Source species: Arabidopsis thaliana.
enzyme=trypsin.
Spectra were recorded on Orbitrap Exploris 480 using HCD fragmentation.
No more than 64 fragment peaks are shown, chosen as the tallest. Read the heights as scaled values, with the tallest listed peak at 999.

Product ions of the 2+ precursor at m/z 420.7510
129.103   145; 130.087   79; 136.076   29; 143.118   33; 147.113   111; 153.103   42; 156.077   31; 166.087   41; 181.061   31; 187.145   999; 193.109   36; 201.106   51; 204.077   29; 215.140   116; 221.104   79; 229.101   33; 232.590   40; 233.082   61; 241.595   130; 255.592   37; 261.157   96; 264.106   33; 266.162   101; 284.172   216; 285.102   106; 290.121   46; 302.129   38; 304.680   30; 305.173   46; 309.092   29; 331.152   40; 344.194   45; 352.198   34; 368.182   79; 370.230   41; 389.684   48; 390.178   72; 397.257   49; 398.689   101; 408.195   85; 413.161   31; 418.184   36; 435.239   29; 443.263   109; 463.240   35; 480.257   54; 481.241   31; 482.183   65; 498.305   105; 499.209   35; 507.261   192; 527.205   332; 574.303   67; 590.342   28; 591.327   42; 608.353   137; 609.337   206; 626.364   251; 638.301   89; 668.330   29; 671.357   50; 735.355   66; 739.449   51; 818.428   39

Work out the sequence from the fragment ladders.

For the precursor at m/z 420.7510 in charge state 2+, the neutral mass is 839.487 Da.

y fragments, read from the C-terminus, starting with one water and one proton (19.018):
y1 147.113: +128.095 = K
y2 284.172: +137.059 = H
y3 397.257: +113.085 = L/I
y4 498.305: +101.048 = T
y5 626.364: +128.059 = Q
y6 739.449: +113.085 = L/I
From the last y ion to the intact peptide (MH+): 101.05 = T

The peptide TLQTIHK is the match, with a theoretical mass of 839.487 Da. Telling L from I takes more than these masses.

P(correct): 0.99
What each peak is: 129.10 [y1-H2O+], 130.09 [y1-NH3+], 147.11 [y1+], 187.15 [a2+], 215.14 [b2+], 266.16 [y2-H2O+], 284.17 [y2+], 304.68 [y5-H2O++], 305.17 [y5-NH3++], 352.20 [int TIH], 370.23 [y6++], 397.26 [y3+], 480.26 [int QTIH], 498.31 [y4+], 608.35 [y5-H2O+], 609.34 [y5-NH3+], 626.36 [y5+], 739.45 [y6+]